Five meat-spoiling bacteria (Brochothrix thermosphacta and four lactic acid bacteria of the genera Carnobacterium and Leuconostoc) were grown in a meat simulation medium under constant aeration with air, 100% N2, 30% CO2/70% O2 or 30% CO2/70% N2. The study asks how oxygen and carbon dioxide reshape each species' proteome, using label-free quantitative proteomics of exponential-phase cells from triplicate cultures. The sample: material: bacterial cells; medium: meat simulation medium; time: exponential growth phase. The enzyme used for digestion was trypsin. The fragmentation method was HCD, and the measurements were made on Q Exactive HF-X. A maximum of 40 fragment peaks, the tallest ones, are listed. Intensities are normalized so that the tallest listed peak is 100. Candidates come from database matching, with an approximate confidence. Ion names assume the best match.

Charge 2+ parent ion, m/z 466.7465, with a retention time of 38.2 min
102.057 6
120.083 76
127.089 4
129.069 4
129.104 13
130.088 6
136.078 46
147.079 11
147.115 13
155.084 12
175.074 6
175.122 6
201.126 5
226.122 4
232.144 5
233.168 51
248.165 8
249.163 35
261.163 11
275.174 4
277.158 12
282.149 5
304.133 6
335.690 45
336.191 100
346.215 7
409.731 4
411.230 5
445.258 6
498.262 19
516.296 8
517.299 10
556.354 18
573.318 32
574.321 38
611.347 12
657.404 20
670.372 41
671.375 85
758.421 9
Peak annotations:
- immonium F, 120.083
- y1-18, 129.104
- y1-17, 130.088
- immonium Y, 136.078
- a2, 147.079
- y1, 147.115
- b2, 175.074
- y2, 248.165
- b3-18, 304.133
- y3, 411.230
- y4, 498.262
- y5, 611.347
- y6, 758.421
Leading candidate: SSFISYTK 99%
Modifications: none | Chemical formula: C43H65N9O14 | Monoisotopic mass: 931.4651 Da | Precursor mass error: +14.3 ppm | Bond coverage: 6 of 7 | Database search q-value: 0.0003 | Protein match: Histidinol dehydrogenase (hisD, A0A1D2LKB4) | Location: 388-395 | Taxon: Brochothrix thermosphacta | Precursor neutral mass: 931.478 Da
Likely interfering peptide: IFPGANVGR, 2+, precursor 465.77. Ions: y1 175.122, y2 232.144, b2 261.163, y4 445.258, y5 516.296, y6 573.318, y7 670.372